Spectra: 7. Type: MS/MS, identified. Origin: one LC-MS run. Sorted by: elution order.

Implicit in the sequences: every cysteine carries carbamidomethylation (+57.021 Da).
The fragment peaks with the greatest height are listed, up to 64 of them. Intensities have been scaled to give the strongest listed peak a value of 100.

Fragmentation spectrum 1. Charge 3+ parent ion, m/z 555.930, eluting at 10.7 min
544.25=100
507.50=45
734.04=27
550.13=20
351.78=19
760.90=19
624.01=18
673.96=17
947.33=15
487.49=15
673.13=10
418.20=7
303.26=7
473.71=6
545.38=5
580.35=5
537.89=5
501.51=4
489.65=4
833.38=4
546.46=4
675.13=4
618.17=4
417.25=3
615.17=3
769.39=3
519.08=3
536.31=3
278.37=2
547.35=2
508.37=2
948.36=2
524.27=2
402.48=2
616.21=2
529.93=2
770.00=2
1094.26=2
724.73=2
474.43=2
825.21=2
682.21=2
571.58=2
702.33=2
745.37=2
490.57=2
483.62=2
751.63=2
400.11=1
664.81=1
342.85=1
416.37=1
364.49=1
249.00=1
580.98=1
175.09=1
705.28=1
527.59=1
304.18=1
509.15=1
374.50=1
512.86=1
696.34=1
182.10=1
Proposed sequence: QAGYSADRDFHDRK
Reliability: 99%
Other contenders: none
Protein's organism: Trichococcus patagoniensis
Peak labels:
ion	m/z
y4++	278.37
y2	303.26
y5++	351.78
y3	418.20
b9-H2O++	473.71
y7++	487.49
b13+++ or b5	507.50
parent-H2O+++	550.13
y9++	580.35
y10++	624.01
b12-H2O++	673.13
y12++	734.04
y13++	769.39
b9-NH3	947.33
b9-NH3 isotope	948.36

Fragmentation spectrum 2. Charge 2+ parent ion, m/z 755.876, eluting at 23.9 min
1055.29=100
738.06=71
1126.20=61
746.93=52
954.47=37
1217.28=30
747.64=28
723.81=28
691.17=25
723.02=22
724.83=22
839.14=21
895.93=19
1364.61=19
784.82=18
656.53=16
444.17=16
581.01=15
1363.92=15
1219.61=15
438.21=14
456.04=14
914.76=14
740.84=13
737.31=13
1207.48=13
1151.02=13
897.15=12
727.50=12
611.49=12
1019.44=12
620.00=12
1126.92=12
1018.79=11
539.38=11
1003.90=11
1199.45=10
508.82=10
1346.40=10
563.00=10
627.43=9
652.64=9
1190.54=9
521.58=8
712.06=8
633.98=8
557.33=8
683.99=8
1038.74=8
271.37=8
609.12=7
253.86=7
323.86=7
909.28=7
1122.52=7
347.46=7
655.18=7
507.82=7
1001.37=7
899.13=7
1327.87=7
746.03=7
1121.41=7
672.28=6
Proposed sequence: GTLIATDNQSTDFK
Reliability: 99%
Other contenders: none
Protein's organism: Trichococcus patagoniensis
Peak labels:
ion	m/z
b3-H2O	253.86
b5-H2O	438.21
b5	456.04
b6	557.33
b7-NH3	655.18
b7	672.28
y13++	727.50
parent-H2O++	746.93
y7	839.14
y8	954.47
b10	1001.37
y9	1055.29
y10	1126.20
b12-H2O	1199.45
b12	1217.28
b13-H2O	1346.40
b13	1364.61

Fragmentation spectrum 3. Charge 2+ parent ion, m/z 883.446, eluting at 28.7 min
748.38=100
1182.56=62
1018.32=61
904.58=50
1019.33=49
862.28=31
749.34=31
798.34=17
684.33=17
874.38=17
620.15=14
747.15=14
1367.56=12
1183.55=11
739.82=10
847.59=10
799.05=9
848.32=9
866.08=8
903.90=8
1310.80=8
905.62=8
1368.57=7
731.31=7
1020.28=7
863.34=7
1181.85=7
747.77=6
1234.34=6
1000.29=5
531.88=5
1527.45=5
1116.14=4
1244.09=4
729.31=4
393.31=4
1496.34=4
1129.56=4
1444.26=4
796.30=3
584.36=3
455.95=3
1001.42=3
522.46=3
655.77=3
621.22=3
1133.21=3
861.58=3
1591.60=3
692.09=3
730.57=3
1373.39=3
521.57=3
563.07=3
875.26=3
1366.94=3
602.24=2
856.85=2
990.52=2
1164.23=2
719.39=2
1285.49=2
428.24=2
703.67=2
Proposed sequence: GIVEGKYDGVPEEAFR
Reliability: 99%
Other contenders: none
Protein's organism: Trichococcus patagoniensis
Peak labels:
ion	m/z
y3	393.31
a5	428.24
b6	584.36
y11++	655.77
y12++	684.33
a7	719.39
b7-H2O	729.31
y6-NH3	731.31
y13-H2O++	739.82
b7	747.15
y6	748.38
y6 isotope	749.34
y14++	798.34
y7	847.59
b8	862.28
b8 isotope	863.34
parent-H2O++	874.38
y8	904.58
y8 isotope	905.62
a10	990.52
b10	1018.32
y10	1182.56
y10 isotope	1183.55
y11	1310.80
y12	1367.56
y12 isotope	1368.57
b15	1591.60

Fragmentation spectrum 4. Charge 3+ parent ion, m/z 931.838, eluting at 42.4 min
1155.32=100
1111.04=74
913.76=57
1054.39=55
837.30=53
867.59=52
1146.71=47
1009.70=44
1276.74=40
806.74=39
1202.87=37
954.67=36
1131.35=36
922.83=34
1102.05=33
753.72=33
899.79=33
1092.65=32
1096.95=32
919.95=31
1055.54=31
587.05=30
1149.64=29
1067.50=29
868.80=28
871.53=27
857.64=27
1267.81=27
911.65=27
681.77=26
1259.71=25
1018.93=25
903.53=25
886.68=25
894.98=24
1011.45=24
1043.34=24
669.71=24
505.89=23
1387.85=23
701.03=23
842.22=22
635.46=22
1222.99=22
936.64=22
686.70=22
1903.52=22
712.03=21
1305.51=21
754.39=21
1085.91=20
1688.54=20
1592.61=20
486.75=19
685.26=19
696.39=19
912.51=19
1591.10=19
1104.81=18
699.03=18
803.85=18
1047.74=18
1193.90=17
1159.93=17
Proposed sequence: IVGGQLMSKYDITQSANTLSLAIQNK
Reliability: 99%
Other contenders: none
Protein's organism: Trichococcus patagoniensis
Peak labels:
ion	m/z
y11++	587.05
y23+++	842.22
y8	886.68
b17-H2O++	894.98
b18++	954.67
b19++	1011.45
b20++	1054.39
y20-H2O++	1104.81
b21++	1111.04
b22++	1146.71
b23++	1202.87
y12	1259.71
b12	1305.51
y13	1387.85

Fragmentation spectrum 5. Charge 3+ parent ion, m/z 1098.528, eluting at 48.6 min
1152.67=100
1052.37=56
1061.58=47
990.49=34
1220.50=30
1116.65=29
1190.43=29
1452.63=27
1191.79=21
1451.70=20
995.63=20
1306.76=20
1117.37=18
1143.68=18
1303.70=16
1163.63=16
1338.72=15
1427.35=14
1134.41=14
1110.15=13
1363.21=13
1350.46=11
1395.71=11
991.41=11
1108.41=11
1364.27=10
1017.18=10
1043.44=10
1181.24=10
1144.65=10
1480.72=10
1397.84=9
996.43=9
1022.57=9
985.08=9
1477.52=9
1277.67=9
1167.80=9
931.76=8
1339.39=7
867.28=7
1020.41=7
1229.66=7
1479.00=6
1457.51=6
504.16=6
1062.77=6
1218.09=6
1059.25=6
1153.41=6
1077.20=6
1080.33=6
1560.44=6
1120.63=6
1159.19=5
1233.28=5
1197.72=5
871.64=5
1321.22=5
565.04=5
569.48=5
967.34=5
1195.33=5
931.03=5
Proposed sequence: GYLSQYM(ox)VTNNDKMEAELEAPYILITDR
Reliability: 85%
Other contenders: GYLSQYMVTNNDKM(ox)EAELEAPYILITDR 5%
Localization is not certain.
Protein's organism: Trichococcus patagoniensis
Peak labels (top candidate):
ion	m/z
y4	504.16
y8	990.49
y8 isotope	991.41
b18-H2O++ or y9-H2O	1043.44
b18++	1052.37
b9	1059.25
y9	1061.58
y9 isotope	1062.77
b19++	1117.37
b20-H2O++	1143.68
b20++	1152.67
y10	1190.43
y21++	1218.09
y11	1303.70
b23++	1339.39
b24++	1395.71
b25++	1452.63
y25++	1480.72
b27++	1560.44

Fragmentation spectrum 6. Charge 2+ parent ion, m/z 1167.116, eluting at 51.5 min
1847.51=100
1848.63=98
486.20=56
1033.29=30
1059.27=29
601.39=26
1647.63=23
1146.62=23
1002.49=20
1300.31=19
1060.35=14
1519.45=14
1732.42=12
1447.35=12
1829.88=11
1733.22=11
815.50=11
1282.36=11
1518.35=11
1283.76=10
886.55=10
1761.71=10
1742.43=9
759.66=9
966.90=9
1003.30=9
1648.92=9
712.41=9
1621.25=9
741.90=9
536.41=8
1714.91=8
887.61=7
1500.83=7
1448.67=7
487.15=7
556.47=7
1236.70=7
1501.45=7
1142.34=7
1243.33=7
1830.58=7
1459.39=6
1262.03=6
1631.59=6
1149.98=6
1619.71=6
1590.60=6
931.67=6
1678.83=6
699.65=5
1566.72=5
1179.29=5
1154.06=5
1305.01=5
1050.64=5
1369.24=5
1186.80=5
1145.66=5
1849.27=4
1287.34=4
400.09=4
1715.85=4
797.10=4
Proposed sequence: LTDAATLEEDKLFATLDPLTR
Reliability: 99%
Other contenders: none
Protein's organism: Trichococcus patagoniensis
Peak labels:
ion	m/z
y4	486.20
y4 isotope	487.15
y5	601.39
y13++ or b14++	759.66
y8	886.55
y17++	966.90
y18++	1002.49
y9	1033.29
b10	1059.27
b10 isotope	1060.35
y10	1146.62
b12-H2O	1282.36
b12	1300.31
b13	1447.35
b14 or y13	1518.35
b15	1619.71
y14	1647.63
b17-H2O	1829.88
b17-NH3	1830.58
b17	1847.51
b17 isotope	1848.63

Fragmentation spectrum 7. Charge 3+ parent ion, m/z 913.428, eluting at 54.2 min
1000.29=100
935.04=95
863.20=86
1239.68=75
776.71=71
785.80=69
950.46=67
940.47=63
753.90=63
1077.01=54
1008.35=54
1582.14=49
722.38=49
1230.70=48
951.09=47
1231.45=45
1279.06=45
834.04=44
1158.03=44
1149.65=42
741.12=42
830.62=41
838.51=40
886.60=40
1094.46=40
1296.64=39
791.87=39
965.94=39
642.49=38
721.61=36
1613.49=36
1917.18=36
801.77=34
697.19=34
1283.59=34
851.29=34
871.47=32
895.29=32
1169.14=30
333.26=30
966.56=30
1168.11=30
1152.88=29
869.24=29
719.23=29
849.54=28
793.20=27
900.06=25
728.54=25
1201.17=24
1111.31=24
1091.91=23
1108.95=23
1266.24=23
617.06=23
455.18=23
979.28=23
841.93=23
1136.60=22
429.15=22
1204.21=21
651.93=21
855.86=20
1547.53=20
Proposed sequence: SSYETGNVQAVM(ox)DGDLDAFIDAYLK
Reliability: 90%
Other contenders: none
Protein's organism: Trichococcus patagoniensis
Peak labels:
ion	m/z
b12++	642.49
b14-H2O++ or y13-H2O++	719.23
y6	722.38
y13++ or b14++	728.54
b15++	785.80
y14-H2O++ or y14-NH3++	793.20
y14++	801.77
b8	838.51
y15++	851.29
y7	869.24
b17++	900.06
y8	940.47
y17++	951.09
b9	966.56
y18++ or b19-H2O++	1000.29
b11 or y21++	1136.60
b22-H2O++	1149.65
y22++	1201.17
y11 or b12	1283.59
b24++	1296.64

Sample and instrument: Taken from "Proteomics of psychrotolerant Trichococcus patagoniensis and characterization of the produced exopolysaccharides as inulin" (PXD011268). Species of origin: Trichococcus patagoniensis. Cells lysed by French press; 40 µg protein run briefly on SDS gel, Coomassie stained, reduced and carbamidomethylated, cut into 4 slices, in-gel trypsin digestion; nanoLC–LTQ-Orbitrap XL MS/MS. The proteins had been digested by trypsin. Fragmentation type: CID. Low-resolution MS/MS; allow 0.5 m/z on fragment masses.